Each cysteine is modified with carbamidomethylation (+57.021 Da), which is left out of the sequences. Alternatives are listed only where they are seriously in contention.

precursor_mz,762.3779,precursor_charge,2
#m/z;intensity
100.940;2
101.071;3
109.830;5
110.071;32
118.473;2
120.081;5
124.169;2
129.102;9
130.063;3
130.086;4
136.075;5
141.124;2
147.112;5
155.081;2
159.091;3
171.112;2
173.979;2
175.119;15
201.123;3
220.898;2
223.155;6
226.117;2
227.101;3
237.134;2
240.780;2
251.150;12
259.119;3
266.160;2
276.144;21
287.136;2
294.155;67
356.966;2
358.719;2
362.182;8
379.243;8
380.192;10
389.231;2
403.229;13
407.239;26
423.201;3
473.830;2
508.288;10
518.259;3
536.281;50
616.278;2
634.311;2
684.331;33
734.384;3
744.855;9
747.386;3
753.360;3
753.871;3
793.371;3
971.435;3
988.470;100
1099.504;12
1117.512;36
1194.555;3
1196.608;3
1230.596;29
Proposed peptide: GVHLEPEPFDVER, probability 99%
Formula: C68H102N18O22; Theoretical neutral mass: 1522.7416 Da; Error: -0.2 ppm
Marked peaks: 110.07 (Imm-H) | 120.08 (Imm-F) | 129.10 (a2) | 175.12 (y1) | 223.16 (int(HL-CO)) | 227.10 (int(EP)) | 237.13 (int(VH)) | 251.15 (int(HL)) | 266.16 (a3) | 276.14 (b3-H2O) | 287.14 (y2-NH3) | 294.16 (b3) | 362.18 (int(HLE-H2O)) | 379.24 (a4) | 380.19 (int(HLE)) | 389.23 (b4-H2O) | 403.23 (y3) | 407.24 (b4) | 508.29 (a5) | 518.26 (y4) | 536.28 (b5) | 684.33 (y11 2+) | 971.44 (y8-NH3) | 988.47 (y8) | 1099.50 (y9-H2O) | 1117.51 (y9) | 1230.60 (y10)

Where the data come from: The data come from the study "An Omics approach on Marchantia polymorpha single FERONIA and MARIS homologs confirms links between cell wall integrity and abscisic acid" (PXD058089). Sample source (organism): Marchantia polymorpha. Recorded for this sample: run type: fraction series; material: thallus with rhizoids; pooled conditions: Tak-1, Tak-2, Mpfer-1, Mpmri-1; extract: strong cation exchange fractionation; fraction: SCX fraction 8. Peptides were generated by digestion with trypsin. The mass spectrometer used was Q Exactive Plus, with HCD as the fragmentation method.